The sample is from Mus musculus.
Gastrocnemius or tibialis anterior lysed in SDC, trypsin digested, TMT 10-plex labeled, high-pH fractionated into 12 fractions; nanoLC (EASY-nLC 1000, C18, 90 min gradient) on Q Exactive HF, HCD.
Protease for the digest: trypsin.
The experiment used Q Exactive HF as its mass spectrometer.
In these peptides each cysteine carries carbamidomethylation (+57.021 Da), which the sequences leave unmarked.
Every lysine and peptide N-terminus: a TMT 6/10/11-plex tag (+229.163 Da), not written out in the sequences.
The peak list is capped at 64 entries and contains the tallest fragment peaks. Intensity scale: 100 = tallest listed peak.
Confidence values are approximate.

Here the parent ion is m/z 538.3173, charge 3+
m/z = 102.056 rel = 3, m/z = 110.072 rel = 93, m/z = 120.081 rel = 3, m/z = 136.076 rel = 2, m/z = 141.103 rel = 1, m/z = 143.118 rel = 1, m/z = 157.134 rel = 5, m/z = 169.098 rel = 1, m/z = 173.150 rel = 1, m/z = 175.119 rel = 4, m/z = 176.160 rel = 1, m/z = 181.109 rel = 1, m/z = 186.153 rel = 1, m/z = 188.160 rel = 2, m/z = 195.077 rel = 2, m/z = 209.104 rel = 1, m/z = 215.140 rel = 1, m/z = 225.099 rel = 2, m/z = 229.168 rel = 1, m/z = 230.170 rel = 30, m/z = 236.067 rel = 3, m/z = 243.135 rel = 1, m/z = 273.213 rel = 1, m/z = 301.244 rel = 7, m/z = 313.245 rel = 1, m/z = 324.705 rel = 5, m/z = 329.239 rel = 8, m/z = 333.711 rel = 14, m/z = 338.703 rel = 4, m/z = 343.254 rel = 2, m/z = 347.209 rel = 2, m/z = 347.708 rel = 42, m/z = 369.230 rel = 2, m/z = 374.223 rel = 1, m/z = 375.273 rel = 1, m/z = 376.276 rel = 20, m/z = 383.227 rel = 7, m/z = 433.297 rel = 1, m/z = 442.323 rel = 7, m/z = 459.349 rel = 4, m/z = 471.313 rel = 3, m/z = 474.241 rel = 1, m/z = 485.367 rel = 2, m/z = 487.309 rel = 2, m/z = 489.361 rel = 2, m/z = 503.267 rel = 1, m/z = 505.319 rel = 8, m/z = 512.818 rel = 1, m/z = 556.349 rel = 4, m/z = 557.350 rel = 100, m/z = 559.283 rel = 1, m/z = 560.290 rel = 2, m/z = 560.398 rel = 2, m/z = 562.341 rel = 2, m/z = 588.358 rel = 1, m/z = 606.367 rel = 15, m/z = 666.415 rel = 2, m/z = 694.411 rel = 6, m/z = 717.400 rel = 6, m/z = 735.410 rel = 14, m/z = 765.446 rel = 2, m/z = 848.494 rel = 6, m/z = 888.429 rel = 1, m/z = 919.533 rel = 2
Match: VIDHAIETEK
Confidence in the match: secure
Modified residues: only the fixed ones | Monoisotopic mass: 1611.9238 Da | Error: +3.9 ppm | Intensity explained: 82% | Source protein: Spectrin beta chain, erythrocytic (Sptb, P15508) | Protein's organism: Mus musculus | Order taken from the database: none
Annotated peaks:
imm(E)	102.06
imm(H)	110.07
internal HA-CO	181.11
internal HA	209.10
internal IE-CO	215.14
intact tag	230.17
internal IE	243.14
a1	301.24
b1	329.24
b4-H2O^2	338.70
b4^2	347.71
b5-H2O^2	374.22
y1	376.28
b5^2	383.23
b2	442.32
y2-H2O	487.31
y2	505.32
b3	557.35
y3-H2O	588.36
y3	606.37
a4	666.42
b4	694.41
y4-H2O	717.40
y4	735.41
b5	765.45
y5	848.49
y6	919.53